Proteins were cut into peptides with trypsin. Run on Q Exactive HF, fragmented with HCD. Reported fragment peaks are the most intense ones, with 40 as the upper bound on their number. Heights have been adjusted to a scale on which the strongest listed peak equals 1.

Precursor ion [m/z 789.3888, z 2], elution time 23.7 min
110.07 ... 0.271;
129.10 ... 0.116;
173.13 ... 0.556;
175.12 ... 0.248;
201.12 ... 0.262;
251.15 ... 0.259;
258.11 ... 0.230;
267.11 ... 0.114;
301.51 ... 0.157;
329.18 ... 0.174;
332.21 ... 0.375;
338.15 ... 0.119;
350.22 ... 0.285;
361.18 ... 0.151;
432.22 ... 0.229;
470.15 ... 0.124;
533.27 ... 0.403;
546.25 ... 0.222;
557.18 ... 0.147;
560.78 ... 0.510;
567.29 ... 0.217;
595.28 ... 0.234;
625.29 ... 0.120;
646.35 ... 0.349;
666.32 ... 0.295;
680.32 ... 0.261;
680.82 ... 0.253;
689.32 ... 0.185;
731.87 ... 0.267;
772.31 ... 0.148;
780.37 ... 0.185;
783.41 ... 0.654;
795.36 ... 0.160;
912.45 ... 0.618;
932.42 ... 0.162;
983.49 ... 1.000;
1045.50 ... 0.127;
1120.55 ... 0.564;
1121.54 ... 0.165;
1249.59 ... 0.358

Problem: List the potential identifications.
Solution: SLQEHAEHLTAARD 99%

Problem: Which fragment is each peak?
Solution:
110.07 immonium H
173.13 a2
201.12 b2
251.15 HL internal
258.11 QE internal
267.11 EH internal
329.18 b3
338.15 EHA internal
361.18 y3
432.22 y4
533.27 y5
560.78 y10²⁺
567.29 a5
595.28 b5
625.29 y11²⁺
646.35 y6
666.32 b6
680.32 y12-H2O²⁺
680.82 y12-NH3²⁺
689.32 y12²⁺
780.37 prec-H2O²⁺
783.41 y7
795.36 b7
912.45 y8
932.42 b8
983.49 y9
1045.50 b9
1120.55 y10
1249.59 y11

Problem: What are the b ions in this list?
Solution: b2, b3, b5, b6, b7, b8 and b9.